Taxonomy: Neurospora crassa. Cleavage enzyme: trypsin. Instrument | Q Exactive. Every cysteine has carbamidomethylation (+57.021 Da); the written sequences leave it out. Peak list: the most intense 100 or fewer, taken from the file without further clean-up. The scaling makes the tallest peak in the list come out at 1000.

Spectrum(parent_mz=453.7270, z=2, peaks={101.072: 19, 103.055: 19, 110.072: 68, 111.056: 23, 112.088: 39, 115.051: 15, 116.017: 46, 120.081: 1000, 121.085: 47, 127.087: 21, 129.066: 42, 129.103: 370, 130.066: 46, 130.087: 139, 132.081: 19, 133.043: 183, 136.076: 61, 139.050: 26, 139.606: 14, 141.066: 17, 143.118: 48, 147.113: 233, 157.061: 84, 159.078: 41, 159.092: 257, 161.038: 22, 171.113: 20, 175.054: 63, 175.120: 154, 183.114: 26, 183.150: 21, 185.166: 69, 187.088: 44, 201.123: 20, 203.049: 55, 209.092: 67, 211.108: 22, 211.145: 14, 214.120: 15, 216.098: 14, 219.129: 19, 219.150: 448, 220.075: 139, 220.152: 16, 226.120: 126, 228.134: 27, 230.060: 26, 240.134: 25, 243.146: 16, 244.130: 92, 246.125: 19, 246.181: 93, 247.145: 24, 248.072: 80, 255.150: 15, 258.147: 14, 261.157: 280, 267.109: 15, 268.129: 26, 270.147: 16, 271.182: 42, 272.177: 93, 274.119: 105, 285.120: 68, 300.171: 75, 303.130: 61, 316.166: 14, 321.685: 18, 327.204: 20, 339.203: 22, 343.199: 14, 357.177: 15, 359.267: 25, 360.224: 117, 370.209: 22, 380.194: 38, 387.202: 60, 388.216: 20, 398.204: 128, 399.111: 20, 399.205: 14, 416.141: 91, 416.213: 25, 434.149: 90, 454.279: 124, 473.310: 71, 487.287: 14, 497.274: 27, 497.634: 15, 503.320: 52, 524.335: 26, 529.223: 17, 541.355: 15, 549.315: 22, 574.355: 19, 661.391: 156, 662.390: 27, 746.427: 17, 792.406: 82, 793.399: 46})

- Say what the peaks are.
  y(1)-18 at 129.10 | y(2) at 261.16 | W immonium at 159.09 | y(1) at 147.11 | a(1) at 133.04 | a(2) at 220.08 | y(1)-17 at 130.09 | y(3) at 360.22 | y(2)-17 at 244.13 | b(3)-18 at 416.14 | b(3) at 434.15 | b(2) at 248.07 | y(4) at 473.31 | int SWL at 387.20 | b(2)-18 at 230.06 | int LVN at 327.20 | y(5)-17^2 at 321.69 | b(4)-18 at 529.22 | y(6) at 746.43 | y(2)-18 at 243.15 | y(3)-17 at 343.20

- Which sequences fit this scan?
  #1 CSWLVNK: 99%

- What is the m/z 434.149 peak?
  m/z 434.149 is due to b(3), that is, the first 3 residues (CSW), charge 1+.